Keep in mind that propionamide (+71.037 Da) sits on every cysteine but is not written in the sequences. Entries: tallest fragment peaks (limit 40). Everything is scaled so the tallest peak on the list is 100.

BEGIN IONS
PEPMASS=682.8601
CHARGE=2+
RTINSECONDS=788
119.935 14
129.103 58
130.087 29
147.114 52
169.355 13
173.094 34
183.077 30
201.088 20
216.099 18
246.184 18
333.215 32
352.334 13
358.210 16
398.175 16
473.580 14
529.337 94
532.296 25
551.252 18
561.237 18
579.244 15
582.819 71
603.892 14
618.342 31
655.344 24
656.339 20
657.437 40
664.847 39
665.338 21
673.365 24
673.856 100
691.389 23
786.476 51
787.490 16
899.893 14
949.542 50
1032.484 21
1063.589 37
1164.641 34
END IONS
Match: EATNYEKPVSVK
Confidence: 99%
Modified residues: none; Chemical formula: C60H97N15O21; Calculated mass: 1363.6983 Da; Backbone bonds with an ion: 10 of 11; Neutral mass: 1363.706 Da
Peak labels: [(673.86, "parent-H2O²⁺"), (529.34, "y(5)"), (582.82, "y(10)²⁺"), (129.10, "y(1)-H2O"), (147.11, "y(1)"), (786.48, "y(7)"), (949.54, "y(8)"), (657.44, "y(6)"), (1063.59, "y(9)"), (173.09, "a(2)"), (1164.64, "y(10)"), (333.22, "y(3)"), (618.34, "y(11)²⁺"), (183.08, "b(2)-H2O"), (130.09, "y(1)-NH3"), (532.30, "y(9)²⁺"), (201.09, "b(2)"), (216.10, "int. TN"), (561.24, "b(5)-H2O"), (246.18, "y(2)"), (551.25, "a(5)"), (579.24, "b(5)")]

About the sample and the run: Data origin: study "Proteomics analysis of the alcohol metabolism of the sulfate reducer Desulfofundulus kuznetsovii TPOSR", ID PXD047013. The sample is from Desulfofundulus sp. TPOSR. Cell pellets sonicated in Tris-HCl, reduced (DTT), denatured (urea), alkylated (acrylamide), protein aggregation capture on magnetic beads, trypsin digestion, C8 cleanup; nanoLC C18 50 min gradient, Orbitrap Exploris 480 MS/MS, label-free quantification. Sample conditions: strain: TPOSR (DSM 110707); genome: GCF_011393055.1; material: cells; treatment: lactate (20 mM) as electron donor; time: mid-exponential phase. Proteolytic enzyme: trypsin. Instrument: Orbitrap Exploris 480; fragmentation: HCD.